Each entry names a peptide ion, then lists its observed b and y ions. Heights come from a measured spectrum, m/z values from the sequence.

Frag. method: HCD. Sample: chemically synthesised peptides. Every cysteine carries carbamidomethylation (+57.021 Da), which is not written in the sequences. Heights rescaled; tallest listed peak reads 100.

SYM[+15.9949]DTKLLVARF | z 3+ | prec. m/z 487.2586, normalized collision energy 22
166.086;1% y1
246.650;3% y4++
251.103;11% b2
303.192;3% y5++
322.187;1% y2
359.734;1% y6++
371.657;3% b6++
393.224;14% y3
398.138;2% b3
423.782;1% y7++
428.199;6% b7++
474.305;12% y8++
484.742;7% b8++
492.293;40% y4
513.165;4% b4
531.819;16% y9++
534.276;1% b9++
569.794;1% b10++
605.337;100% y10++
614.213;5% b5
647.845;1% b11++
686.868;8% y11++
718.461;6% y6
742.308;5% b6
855.392;14% b7
947.604;1% y8
968.476;4% b8

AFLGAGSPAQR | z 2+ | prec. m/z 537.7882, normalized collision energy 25
175.119;2% y1
219.113;52% b2
279.653;1% y5++
303.178;1% y2
308.164;1% y6++
332.197;17% b3
343.683;2% y7++
372.193;2% y8++
374.215;1% y3
389.218;9% b4
428.735;46% y9++
460.255;12% b5
471.267;24% y4
502.270;4% y10++
517.277;3% b6
558.299;13% y5
604.309;3% b7
615.321;60% y6
686.358;24% y7
701.362;1% b8
743.379;100% y8
856.464;29% y9
900.457;1% b10

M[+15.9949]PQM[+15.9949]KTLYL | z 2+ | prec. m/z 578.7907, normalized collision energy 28
132.102;42% y1
245.095;14% b2
295.165;100% y2
373.154;7% b3
375.170;5% b6++
431.712;11% b7++
505.273;24% y8++
513.243;20% b8++
637.392;8% y5
749.332;17% b6
784.427;20% y6
862.416;54% b7
912.486;10% y7
1009.539;12% y8

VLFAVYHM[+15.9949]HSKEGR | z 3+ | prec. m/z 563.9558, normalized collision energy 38
175.119;28% y1
181.095;4% y3++
213.160;82% b2
232.140;58% y2
357.188;6% y6++
360.228;13% b3
361.183;18% y3
430.706;15% y7++
431.265;6% b4
489.278;22% y4
499.235;50% y8++
576.310;52% y5
580.767;51% y9++
630.301;27% y10++
665.820;39% y11++
713.369;100% y6
739.354;40% y12++
795.896;5% y13++
860.404;32% y7
997.463;17% y8
1160.527;10% y9
1259.595;2% y10

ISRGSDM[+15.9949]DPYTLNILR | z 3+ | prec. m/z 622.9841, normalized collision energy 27
175.119;17% y1
201.123;37% b2
288.203;16% y2
308.656;2% b6++
357.224;2% b3
382.174;8% b7++
401.287;7% y3
439.687;41% b8++
488.214;18% b9++
495.293;60% y8++
501.278;2% b5
515.330;44% y4
569.745;7% b10++
616.305;17% b6
620.269;16% b11++
628.414;53% y5
729.462;100% y6
733.833;4% b13++
763.340;13% b7
790.375;4% b14++
877.431;5% y15++
878.367;97% b8
892.525;37% y7
975.420;7% b9
989.578;45% y8
1104.605;4% y9
1138.483;8% b10

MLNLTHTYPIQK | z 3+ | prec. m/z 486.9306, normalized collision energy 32
147.113;58% y1
245.132;33% b2
275.171;36% y2
359.175;4% b3
443.743;52% y7++
485.308;72% y4
494.267;30% y8++
550.809;18% y9++
607.830;100% y10++
648.372;32% y5
664.372;69% y11++
749.419;49% y6
886.478;51% y7
987.526;38% y8
1100.610;7% y9